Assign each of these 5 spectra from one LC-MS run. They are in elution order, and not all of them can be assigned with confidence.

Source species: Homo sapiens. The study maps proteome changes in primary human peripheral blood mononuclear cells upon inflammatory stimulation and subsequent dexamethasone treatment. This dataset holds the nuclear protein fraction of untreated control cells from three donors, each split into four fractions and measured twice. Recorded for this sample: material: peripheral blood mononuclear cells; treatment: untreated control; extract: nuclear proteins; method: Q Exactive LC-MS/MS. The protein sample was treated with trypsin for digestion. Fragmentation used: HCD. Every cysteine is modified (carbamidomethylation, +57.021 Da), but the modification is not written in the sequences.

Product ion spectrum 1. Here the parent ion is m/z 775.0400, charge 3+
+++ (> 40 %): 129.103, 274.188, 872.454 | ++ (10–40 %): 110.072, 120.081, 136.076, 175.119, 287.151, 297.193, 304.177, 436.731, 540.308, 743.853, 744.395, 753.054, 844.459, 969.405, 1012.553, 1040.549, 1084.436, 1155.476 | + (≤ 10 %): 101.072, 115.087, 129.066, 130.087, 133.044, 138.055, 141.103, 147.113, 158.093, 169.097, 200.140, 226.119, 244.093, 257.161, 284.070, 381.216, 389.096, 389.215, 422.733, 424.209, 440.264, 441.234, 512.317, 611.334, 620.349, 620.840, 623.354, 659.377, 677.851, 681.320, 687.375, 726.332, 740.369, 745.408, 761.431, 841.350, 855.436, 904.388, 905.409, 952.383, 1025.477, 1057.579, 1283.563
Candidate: FRHVFGQPAKADQCYEDVR (confidence 99%)
Mass error: +0.8 ppm
Intensity explained: 73%
Neutral mass: 2322.098 Da
Stretches of unproven order: F1-R2, P8-A9, Y15-E16
Peak annotations: imm Q at 101.072, imm H at 110.072, imm F at 120.081, imm C(cam) at 133.044, imm Y at 136.076, int(PA-CO) at 141.103, y(1)-NH3 at 158.093, int(PA) at 169.097, y(1) at 175.119, int(AK) at 200.140, int(QP) at 226.119, int(DQ) at 244.093, y(2)-NH3 at 257.161, y(2) at 274.188, b(2)-NH3 at 287.151, int(PAK) at 297.193, b(2) at 304.177, y(3) at 389.215, b(3)-NH3 at 424.209, b(7)²⁺ at 436.731, b(3) at 441.234, b(4) at 540.308, b(11)-H2O²⁺ at 611.334, b(11)²⁺ at 620.349, a(5) at 659.377, b(12)²⁺ at 677.851, y(5) at 681.320, b(5) at 687.375, y(12)²⁺ at 726.332, b(6) at 744.395, y(6) at 841.350, a(7) at 844.459, b(7)-NH3 at 855.436, b(7) at 872.454, y(7)-NH3 at 952.383, y(7) at 969.405, a(9) at 1012.553, b(17)²⁺ at 1025.477, b(9) at 1040.549, y(8) at 1084.436, y(9) at 1155.476, y(10) at 1283.563

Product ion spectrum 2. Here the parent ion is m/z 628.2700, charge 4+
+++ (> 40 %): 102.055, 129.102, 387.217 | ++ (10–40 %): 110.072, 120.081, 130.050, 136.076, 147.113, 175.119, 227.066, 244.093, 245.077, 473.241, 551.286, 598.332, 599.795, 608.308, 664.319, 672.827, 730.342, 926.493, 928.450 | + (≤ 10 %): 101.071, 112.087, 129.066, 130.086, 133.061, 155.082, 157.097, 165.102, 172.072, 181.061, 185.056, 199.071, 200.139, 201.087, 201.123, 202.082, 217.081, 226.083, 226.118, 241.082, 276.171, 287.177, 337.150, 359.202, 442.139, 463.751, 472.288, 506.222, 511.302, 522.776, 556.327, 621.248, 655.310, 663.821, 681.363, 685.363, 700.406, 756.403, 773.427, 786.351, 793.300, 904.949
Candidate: FKDDDGDEEDENGVGDAELRER (confidence 99%)
Mass error: +1.3 ppm
Intensity explained: 67%
Neutral mass: 2509.051 Da
Stretches of unproven order: F1-K2, G6-D7, G15-D16, A17-E18, L19-E21
Peak annotations: imm E at 102.055, imm R-NH3 at 112.087, imm F at 120.081, int(GV-CO) at 129.102, int(GV) at 157.097, int(NG) at 172.072, y(1) at 175.119, int(AE) at 201.087, int(DE-CO) at 217.081, int(EN-H2O) at 226.083, int(DE-H2O) at 227.066, int(EN) at 244.093, int(DE) at 245.077, b(2) at 276.171, y(4)²⁺ at 287.177, y(6)²⁺ at 387.217, y(8)²⁺ at 473.241, b(4) at 506.222, y(9)²⁺ at 522.776, y(10)²⁺ at 551.286, y(11)-NH3²⁺ at 599.795, y(11)²⁺ at 608.308, b(5) at 621.248, y(12)-H2O²⁺ at 663.821, y(12)-NH3²⁺ at 664.319, y(12)²⁺ at 672.827, y(5)-NH3 at 685.363, y(13)²⁺ at 730.342, y(6)-NH3 at 756.403, y(6) at 773.427, y(14)-NH3²⁺ at 786.351, b(7) at 793.300, y(8)-NH3 at 928.450

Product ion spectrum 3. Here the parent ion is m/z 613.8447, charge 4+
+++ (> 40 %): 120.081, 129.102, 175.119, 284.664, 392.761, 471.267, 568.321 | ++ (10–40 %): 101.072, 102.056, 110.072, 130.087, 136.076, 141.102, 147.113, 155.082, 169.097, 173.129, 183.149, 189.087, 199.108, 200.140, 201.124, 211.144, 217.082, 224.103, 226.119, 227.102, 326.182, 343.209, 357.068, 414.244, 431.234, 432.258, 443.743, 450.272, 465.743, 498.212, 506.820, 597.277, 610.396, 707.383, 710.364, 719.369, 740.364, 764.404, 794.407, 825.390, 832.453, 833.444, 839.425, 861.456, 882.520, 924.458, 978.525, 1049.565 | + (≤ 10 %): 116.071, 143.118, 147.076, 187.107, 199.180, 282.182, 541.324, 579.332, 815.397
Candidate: KPLQPEVGEAPLKASLPEPGAPAR (confidence 90%)
Mass error: +0.5 ppm
Intensity explained: 32%
Neutral mass: 2451.350 Da
Stretches of unproven order: K1-E9, P11-E18, P22-A23
Peak annotations: imm Q at 101.072, imm E at 102.056, y(1) at 175.119, int(PGA) at 226.119, int(APL) at 282.182, y(6)²⁺ at 284.664, y(3)-NH3 at 326.182, y(3) at 343.209, y(4) at 414.244, b(4)-NH3 at 450.272, y(5) at 471.267, y(6) at 568.321, int(PLKASL) at 610.396, b(8)-NH3 at 832.453, b(9) at 978.525, b(10) at 1049.565

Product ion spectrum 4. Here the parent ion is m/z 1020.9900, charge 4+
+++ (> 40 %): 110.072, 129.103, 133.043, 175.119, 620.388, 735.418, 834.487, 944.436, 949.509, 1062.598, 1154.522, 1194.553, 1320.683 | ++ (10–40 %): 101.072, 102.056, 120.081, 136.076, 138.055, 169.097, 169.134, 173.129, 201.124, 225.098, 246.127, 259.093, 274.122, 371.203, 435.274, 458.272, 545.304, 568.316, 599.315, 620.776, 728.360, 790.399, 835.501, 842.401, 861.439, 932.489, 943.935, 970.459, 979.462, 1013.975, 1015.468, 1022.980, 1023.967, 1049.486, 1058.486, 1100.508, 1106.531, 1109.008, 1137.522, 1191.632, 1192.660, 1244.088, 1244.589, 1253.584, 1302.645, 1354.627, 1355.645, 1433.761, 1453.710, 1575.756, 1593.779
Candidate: RVDVEESEASSSVSISHSASATGNVCIEEIDVDGKFIR with an M+1 precursor (confidence 75%); or RVDVEESEASSSVSISHSASATGN(deam)VCIEEIDVDGKFIR (confidence 10%)
A deamidated peptide is hard to tell from a heavier isotope of the unmodified one.
Neutral mass: 4079.931 Da (M+1 peak)
Peak annotations (first sequence): imm E at 102.056, imm H at 110.072, imm F at 120.081, imm C(cam) at 133.043, int(SI-CO) at 173.129, y(1) at 175.119, int(SI) at 201.124, int(SH) at 225.098, int(CI-CO) at 246.127, int(EE) at 259.093, int(CI) at 274.122, b(3) at 371.203, y(3) at 435.274, b(5) at 599.315, y(5) at 620.388, b(6) at 728.360, y(6) at 735.418, y(7) at 834.487, y(8)-NH3 at 932.489, b(18)²⁺ at 943.935, b(8) at 944.436, y(8) at 949.509, b(19)-H2O²⁺ at 970.459, b(19)²⁺ at 979.462, b(20)-H2O²⁺ at 1013.975, b(9) at 1015.468, b(20)²⁺ at 1022.980, b(21)-H2O²⁺ at 1049.486, b(21)²⁺ at 1058.486, y(9) at 1062.598, b(22)-NH3²⁺ at 1100.508, b(22)²⁺ at 1109.008, b(23)²⁺ at 1137.522, y(10) at 1191.632, b(24)²⁺ at 1194.553, b(25)²⁺ at 1244.088, y(23)-NH3²⁺ at 1244.589, y(11) at 1320.683, y(12) at 1433.761, b(15) at 1575.756, y(13) at 1593.779

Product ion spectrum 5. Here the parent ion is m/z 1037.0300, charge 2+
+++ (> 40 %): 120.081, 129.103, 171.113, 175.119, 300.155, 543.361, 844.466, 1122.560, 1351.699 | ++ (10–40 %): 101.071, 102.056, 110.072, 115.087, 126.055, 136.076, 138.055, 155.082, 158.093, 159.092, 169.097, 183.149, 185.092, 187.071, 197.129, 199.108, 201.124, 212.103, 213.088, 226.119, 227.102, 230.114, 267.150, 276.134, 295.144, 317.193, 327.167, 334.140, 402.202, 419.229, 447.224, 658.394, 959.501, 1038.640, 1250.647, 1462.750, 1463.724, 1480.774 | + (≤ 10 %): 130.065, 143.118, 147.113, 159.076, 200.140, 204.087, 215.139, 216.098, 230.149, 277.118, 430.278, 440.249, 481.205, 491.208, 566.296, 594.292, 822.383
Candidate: LGEFFQTKYDWDLLAAR (confidence 99%)
Mass error: +4.2 ppm
Intensity explained: 68%
Neutral mass: 2072.045 Da
Stretches of unproven order: L1-G2
Peak annotations: imm Q at 101.071, imm E at 102.056, imm F at 120.081, imm Y at 136.076, a(2) at 143.118, y(1)-NH3 at 158.093, int(GE-CO) at 159.076, imm W at 159.092, b(2) at 171.113, y(1) at 175.119, int(GE) at 187.071, int(QT-H2O) at 212.103, int(QT) at 230.114, int(TK) at 230.149, int(FF-CO) at 267.150, int(FQ) at 276.134, int(EF) at 277.118, int(FF) at 295.144, b(3) at 300.155, y(3) at 317.193, int(GEF) at 334.140, a(4) at 419.229, y(4) at 430.278, b(4) at 447.224, int(GEFF) at 481.205, y(5) at 543.361, a(5) at 566.296, b(5) at 594.292, y(6) at 658.394, b(13)²⁺ at 822.383, y(7) at 844.466, y(8) at 959.501, y(9) at 1122.560, y(10) at 1250.647, y(11) at 1351.699